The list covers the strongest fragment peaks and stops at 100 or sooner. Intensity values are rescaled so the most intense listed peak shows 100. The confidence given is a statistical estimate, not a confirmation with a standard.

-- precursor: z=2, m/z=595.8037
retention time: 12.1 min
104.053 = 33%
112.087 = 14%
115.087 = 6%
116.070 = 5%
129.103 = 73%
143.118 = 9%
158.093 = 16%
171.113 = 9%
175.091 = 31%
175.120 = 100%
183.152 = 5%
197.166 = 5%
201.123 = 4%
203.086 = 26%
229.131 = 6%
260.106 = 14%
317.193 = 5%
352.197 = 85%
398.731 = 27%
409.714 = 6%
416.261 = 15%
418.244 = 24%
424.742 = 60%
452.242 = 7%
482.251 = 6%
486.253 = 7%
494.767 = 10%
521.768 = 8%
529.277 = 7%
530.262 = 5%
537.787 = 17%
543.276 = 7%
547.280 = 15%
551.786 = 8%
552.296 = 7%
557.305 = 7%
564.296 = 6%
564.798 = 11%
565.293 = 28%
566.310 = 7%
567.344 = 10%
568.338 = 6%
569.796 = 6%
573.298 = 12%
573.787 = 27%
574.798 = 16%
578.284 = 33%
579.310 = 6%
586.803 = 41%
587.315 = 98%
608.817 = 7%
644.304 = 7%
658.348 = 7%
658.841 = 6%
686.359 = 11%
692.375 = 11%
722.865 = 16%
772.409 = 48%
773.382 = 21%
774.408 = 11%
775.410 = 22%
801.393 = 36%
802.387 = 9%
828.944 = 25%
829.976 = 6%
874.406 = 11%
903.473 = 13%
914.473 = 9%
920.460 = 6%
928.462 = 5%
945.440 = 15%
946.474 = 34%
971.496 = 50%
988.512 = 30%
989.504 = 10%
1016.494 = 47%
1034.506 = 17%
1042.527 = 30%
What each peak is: y1 175.120, y3 317.193, y4 418.244, y5 547.280, y6++ 352.197, y7++ 409.714, y9 988.512, y9++ 494.767, b2 203.086, b3 260.106, b8 874.406, b9 945.440, b10 1016.494, y1-NH3 158.093, y2-NH3 229.131, y5-H2O 529.277, y5-NH3 530.262, y6-NH3 686.359, y7-NH3 801.393, y8-NH3 914.473, y9-NH3 971.496, y9-NH3++ 486.253, y10-NH3 1042.527, y10-NH3++ 521.768, a2 175.091, precursor-H2O++ 586.803, int GL-CO 143.118, int GL 171.113, immonium M 104.053, immonium R-NH3 112.087
Best candidate: MAGLDRETAAR, probability 0.99
Modifications: none
Elemental formula: C47H83N17O17S
Theoretical neutral mass: 1189.5874 Da
Source protein: Undecaprenyl-diphosphatase (uppP, A0A1M6B767)
Position in protein: 172-182
Order taken from the database: M1-A2

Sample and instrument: Sampled organism(s): Desulfofundulus sp. TPOSR. Conditions of this sample: strain: TPOSR (DSM 110707); genome: GCF_011393055.1; material: cells; treatment: lactate (20 mM) as electron donor; time: mid-exponential phase. The peptides result from digestion with trypsin. Spectra from Orbitrap Exploris 480, fragmentation method HCD.